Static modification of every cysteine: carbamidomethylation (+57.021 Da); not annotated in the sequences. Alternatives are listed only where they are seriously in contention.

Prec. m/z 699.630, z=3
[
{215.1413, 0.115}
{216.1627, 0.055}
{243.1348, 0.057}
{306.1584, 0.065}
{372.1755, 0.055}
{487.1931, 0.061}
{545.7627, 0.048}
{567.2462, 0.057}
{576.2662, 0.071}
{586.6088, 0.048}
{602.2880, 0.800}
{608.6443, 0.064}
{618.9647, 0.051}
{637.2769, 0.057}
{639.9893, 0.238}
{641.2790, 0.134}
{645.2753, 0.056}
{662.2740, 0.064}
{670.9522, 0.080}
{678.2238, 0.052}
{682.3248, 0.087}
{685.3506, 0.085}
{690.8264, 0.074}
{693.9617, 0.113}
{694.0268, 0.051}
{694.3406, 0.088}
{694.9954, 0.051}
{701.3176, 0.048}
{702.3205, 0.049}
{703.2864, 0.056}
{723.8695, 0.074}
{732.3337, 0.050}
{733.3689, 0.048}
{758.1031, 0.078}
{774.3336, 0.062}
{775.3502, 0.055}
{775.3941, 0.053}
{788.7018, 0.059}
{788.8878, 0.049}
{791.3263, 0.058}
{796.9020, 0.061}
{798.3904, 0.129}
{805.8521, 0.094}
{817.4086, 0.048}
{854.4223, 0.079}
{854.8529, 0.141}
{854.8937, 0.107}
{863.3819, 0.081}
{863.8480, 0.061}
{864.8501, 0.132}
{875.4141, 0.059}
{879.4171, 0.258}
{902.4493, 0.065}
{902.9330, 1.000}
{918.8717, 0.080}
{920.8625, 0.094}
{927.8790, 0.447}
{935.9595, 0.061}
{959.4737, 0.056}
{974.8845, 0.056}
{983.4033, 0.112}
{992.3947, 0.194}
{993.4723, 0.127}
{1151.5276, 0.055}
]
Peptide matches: {"IEEDDDVMNVYHTMKEE": "99%"}
PTMs: none
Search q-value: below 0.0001
Precursor neutral mass: 2095.868 Da
Stretches of unproven order: M8-Y11, T13-E17
Matched peaks: {"637.2769": "y5+", "774.3336": "y6+", "641.2790": "y10++", "690.8264": "y11++", "805.8521": "y13++", "927.8790": "y15++", "992.3947": "y16++", "243.1348": "b2+", "372.1755": "b3+", "567.2462": "y9-NH3++", "854.8529": "y14-NH3++", "918.8717": "y15-H2O++", "983.4033": "y16-H2O++", "215.1413": "a2+", "693.9617": "precursor-NH3+++"}

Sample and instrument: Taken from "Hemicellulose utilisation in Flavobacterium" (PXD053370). Biological source: Flavobacterium sp. F52. Sample details: strain: DSM2064 (UW101); material: whole cells; medium: minimal A medium with xyloglucan. Protein digestion was performed with trypsin. Which instrument? Orbitrap Fusion.